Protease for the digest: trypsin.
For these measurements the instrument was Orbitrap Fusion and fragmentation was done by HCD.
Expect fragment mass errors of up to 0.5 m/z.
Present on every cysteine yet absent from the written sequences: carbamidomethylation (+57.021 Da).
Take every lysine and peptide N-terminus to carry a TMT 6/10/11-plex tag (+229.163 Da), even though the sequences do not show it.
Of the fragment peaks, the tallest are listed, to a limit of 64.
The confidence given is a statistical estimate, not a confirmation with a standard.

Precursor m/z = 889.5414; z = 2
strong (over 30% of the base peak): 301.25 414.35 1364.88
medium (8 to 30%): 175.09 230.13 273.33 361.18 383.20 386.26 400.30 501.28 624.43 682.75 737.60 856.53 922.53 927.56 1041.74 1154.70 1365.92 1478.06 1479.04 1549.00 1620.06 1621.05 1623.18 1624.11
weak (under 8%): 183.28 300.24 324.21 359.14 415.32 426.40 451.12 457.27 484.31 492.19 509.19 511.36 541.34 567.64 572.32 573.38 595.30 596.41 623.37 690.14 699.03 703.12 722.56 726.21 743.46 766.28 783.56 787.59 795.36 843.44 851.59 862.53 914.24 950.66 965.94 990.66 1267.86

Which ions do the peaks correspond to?
| m/z | ion |
|---|---|
| 175.09 | y1 |
| 273.33 | a1 |
| 301.25 | b1 |
| 383.20 | y3-NH3 |
| 386.26 | a2 |
| 400.30 | y3 |
| 414.35 | b2 |
| 415.32 | b2 13C |
| 484.31 | y4-NH3 |
| 501.28 | y4 |
| 511.36 | b3 |
| 596.41 | a4 |
| 624.43 | b4 |
| 737.60 | b5 |
| 743.46 | y6 |
| 851.59 | b6 |
| 856.53 | y7 |
| 922.53 | b7 |
| 927.56 | y8 |
| 1041.74 | y9 |
| 1154.70 | y10 |
| 1267.86 | y11 |
| 1364.88 | y12 |
| 1365.92 | y12 13C |
| 1478.06 | y13 |
| 1479.04 | y13 13C |

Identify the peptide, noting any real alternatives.
1) ALPILNALLETPQR: firm, 99%

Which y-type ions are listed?
y1, y3, y4, y6, y7, y8, y9, y10, y11, y12 and y13.